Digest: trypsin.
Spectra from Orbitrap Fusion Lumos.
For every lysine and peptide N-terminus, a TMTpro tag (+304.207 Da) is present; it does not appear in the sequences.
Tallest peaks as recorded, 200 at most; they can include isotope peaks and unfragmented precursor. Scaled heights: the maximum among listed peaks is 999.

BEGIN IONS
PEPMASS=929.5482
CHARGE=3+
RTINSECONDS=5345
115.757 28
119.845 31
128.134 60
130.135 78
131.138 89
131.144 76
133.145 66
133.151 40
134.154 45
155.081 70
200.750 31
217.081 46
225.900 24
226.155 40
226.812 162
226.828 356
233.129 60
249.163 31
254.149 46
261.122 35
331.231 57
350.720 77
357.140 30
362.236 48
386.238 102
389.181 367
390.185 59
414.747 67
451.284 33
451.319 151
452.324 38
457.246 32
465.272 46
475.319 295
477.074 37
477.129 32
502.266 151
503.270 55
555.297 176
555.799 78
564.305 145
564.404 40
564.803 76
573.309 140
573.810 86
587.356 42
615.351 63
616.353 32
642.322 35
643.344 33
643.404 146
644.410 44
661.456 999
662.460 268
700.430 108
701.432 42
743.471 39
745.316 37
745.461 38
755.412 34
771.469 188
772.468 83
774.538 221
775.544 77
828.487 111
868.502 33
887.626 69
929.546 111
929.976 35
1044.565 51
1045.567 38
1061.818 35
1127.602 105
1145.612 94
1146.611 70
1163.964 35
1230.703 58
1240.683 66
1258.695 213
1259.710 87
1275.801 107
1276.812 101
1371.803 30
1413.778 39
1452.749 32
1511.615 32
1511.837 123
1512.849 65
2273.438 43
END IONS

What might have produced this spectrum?
GLPAGAGTDTLPGVPYQILPLK - 99%

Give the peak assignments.
tag reporter at 128.134, tag reporter at 130.135, tag reporter at 131.138, tag reporter at 131.144, tag reporter at 133.145, tag reporter at 133.151, tag reporter at 134.154, int PG at 155.081, int TD at 217.081, int PY-CO at 233.129, int PGV at 254.149, int PY at 261.122, y3 2+ at 331.231, b1 at 362.236, int PYQ at 389.181, int PYQ isotope at 390.185, y1 at 451.319, y1 isotope at 452.324, b2 at 475.319, int PYQI at 502.266, int PYQI isotope at 503.270, y2 at 564.404, int PYQIL at 615.351, int PYQIL isotope at 616.353, int PGVPYQ at 642.322, b4 at 643.404, b4 isotope at 644.410, y3 at 661.456, y3 isotope at 662.460, b5 at 700.430, b5 isotope at 701.432, a6 at 743.471, b6 at 771.469, b6 isotope at 772.468, y4 at 774.538, y4 isotope at 775.544, b7 at 828.487, y5 at 887.626, p 3+ at 929.546, b9 at 1044.565, b9 isotope at 1045.567, b10-H2O at 1127.602, b10 at 1145.612, b10 isotope at 1146.611, a11 at 1230.703, b11-H2O at 1240.683, b11 at 1258.695, y8 at 1275.801, y8 isotope at 1276.812, b14 at 1511.837, b14 isotope at 1512.849